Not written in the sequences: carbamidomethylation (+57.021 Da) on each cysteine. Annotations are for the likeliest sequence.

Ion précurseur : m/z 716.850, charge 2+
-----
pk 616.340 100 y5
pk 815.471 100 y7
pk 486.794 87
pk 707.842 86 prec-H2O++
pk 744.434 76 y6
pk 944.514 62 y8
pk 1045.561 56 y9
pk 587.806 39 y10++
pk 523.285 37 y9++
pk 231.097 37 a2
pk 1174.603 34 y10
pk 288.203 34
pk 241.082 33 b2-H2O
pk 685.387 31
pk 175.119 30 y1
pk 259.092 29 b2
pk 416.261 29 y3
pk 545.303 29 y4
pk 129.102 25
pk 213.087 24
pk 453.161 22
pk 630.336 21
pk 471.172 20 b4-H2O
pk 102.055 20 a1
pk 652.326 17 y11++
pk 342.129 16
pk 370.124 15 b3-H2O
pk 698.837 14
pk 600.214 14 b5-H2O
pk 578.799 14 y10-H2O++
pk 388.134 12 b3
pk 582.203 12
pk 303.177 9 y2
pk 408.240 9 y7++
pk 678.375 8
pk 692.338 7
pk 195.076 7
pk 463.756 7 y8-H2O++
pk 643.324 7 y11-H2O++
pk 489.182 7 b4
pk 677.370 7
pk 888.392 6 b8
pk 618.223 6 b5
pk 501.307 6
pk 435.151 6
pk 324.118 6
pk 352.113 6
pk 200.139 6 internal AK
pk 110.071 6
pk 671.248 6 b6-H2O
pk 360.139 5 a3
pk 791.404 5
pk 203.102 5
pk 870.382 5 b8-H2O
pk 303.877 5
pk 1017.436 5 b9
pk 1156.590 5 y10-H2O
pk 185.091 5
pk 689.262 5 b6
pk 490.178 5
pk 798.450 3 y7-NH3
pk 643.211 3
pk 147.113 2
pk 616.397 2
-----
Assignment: EEETEAKAELQR (99%)
Formula: C58H97N17O25
Calculated mass: 1431.6842 Da
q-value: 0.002

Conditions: In terms of species, the sample is from Homo sapiens. Experimental condition: material: right atrium biopsy; clinical group: mitral valve regurgitation; fraction: 11. enzyme=trypsin. Instrument: Q Exactive (fragmentation by HCD).